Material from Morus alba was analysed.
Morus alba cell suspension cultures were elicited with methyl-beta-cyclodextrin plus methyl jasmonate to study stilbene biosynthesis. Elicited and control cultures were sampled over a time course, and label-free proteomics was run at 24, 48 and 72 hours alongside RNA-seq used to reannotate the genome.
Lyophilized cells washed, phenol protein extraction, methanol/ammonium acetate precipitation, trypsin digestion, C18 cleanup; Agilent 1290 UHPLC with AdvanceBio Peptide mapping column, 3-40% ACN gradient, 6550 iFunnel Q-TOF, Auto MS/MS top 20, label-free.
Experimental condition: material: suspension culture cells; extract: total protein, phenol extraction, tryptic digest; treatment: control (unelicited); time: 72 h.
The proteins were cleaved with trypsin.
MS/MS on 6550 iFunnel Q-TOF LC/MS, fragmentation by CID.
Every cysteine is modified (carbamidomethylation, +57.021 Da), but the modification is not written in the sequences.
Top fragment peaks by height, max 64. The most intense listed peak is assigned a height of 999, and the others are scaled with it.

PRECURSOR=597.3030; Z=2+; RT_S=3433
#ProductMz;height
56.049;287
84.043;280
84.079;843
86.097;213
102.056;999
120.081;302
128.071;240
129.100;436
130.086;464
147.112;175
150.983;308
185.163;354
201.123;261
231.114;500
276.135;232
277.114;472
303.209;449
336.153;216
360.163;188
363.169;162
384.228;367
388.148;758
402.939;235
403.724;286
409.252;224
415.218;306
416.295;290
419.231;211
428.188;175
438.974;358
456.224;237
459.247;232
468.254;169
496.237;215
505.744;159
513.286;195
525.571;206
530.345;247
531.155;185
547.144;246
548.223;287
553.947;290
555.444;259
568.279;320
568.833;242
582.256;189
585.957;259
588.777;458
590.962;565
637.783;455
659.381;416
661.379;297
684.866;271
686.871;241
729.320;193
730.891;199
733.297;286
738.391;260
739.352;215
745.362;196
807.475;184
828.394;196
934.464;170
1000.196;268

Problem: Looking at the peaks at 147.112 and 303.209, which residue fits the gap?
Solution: The gap equals 156.097 and corresponds to arginine (R), which has a residue mass of 156.101.

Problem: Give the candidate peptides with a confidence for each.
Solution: [-17.0265]-QFEFENLRK
Confidence: 99%
Other candidates: none close

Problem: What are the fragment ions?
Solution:
| m/z | ion |
|---|---|
| 102.056 | immonium E |
| 84.079 | immonium K-NH3 |
| 388.148 | b3 |
| 231.114 | a2 |
| 130.086 | y1-NH3 |
| 588.777 | parent-NH3++ |
| 303.209 | y2 |
| 129.100 | y1-H2O |
| 659.381 | y5 |
| 120.081 | immonium F |
| 416.295 | y3 |
| 403.724 | y6++ |
| 84.043 | a1 |
| 530.345 | y4 |
| 459.247 | y7-H2O++ |
| 86.097 | immonium L/I |
| 147.112 | y1 |
| 468.254 | y7++ |

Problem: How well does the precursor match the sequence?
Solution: theoretical_mz=597.3011; error=+3.2 ppm.

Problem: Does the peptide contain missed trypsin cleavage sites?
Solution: After R8; 1 in total.